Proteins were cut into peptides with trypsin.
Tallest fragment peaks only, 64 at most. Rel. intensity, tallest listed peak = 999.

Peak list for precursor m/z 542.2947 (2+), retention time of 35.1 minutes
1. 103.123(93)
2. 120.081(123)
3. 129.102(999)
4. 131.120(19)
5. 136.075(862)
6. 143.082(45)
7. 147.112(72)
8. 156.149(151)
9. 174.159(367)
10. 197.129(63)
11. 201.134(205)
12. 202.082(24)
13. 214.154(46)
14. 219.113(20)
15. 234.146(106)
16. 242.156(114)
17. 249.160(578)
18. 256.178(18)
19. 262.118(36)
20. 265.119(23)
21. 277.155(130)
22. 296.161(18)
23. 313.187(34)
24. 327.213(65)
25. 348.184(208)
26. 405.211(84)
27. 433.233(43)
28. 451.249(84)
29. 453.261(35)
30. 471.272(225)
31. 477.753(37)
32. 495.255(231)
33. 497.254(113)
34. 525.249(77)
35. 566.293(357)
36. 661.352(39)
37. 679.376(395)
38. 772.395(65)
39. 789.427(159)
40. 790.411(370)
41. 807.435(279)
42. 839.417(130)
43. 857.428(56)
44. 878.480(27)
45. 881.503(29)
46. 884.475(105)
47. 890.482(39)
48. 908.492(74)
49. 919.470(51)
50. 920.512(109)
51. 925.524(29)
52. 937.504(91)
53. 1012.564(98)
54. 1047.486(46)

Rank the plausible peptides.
{"YLQLAFNSK": "99%"}

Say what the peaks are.
imm F at 120.081, y1-18 at 129.102, imm Y at 136.075, y1 at 147.112, NS internal at 202.082, AF internal at 219.113, y2 at 234.146, a2 at 249.160, FN internal at 262.118, b2 at 277.155, QLA internal at 313.187, y3 at 348.184, b3 at 405.211, y4 at 495.255, y5 at 566.293, y6 at 679.376, y7-18 at 789.427, y7-17 at 790.411, y7 at 807.435, b8-18 at 919.470, y8 at 920.512

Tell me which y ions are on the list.
y1, y2, y3, y4, y5, y6, y7 and y8.

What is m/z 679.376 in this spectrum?
The signal at m/z 679.376 corresponds to y6, namely the last 6 residues (LAFNSK), charge 1+.

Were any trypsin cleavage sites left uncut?
Missed sites: 0.